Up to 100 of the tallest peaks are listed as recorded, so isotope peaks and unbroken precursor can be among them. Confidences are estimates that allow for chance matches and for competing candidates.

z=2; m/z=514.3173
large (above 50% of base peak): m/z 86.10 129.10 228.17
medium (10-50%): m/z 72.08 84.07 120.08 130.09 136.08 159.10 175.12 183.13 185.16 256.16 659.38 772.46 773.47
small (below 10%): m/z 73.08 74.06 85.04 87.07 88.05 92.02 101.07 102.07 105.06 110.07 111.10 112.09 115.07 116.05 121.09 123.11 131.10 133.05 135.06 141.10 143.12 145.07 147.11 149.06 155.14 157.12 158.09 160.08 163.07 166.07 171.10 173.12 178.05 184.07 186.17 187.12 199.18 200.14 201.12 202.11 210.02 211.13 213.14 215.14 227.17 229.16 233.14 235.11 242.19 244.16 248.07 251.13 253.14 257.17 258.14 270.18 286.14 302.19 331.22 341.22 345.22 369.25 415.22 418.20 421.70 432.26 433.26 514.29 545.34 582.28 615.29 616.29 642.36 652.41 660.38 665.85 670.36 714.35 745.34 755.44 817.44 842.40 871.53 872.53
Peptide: [Carbamidomethyl]-VVINISGLR
How sure: 90%
Next best: none in contention
Mods: carbamidomethylation on the N-terminus; Calculated monoisotopic mass: 1026.6186 Da; Error: +1.4 ppm; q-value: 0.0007; Order not fixed by the main ion series: G7-L8
What each peak is:
y1: 175.12
y3: 345.22
y4: 432.26
y5: 545.34
y6: 659.38
y7: 772.46
y8: 871.53
b2: 256.16
b3: 369.25
y1-NH3: 158.09
y4-NH3: 415.22
y6-NH3: 642.36
y7-NH3: 755.44
a1: 129.10
a2: 228.17
int ISG: 258.14
int INI: 341.22
Imm-V: 72.08
Imm-L/I: 86.10
Imm-R-NH3: 112.09
Imm-V isotope: 73.08
b2 isotope: 257.17
y4 isotope: 433.26
y6 isotope: 660.38
y7 isotope: 773.47
y8 isotope: 872.53

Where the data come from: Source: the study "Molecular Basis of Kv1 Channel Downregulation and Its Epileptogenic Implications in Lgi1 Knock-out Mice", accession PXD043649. Source organism: Mus musculus. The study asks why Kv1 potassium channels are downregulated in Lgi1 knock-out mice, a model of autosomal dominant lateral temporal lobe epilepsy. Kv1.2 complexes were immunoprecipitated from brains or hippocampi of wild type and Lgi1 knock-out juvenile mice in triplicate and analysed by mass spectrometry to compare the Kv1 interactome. The sample: extract: anti-Kv1.2 immunoprecipitate (CHAPS-solubilised). Digestion was done with trypsin. MS/MS acquired on Q Exactive.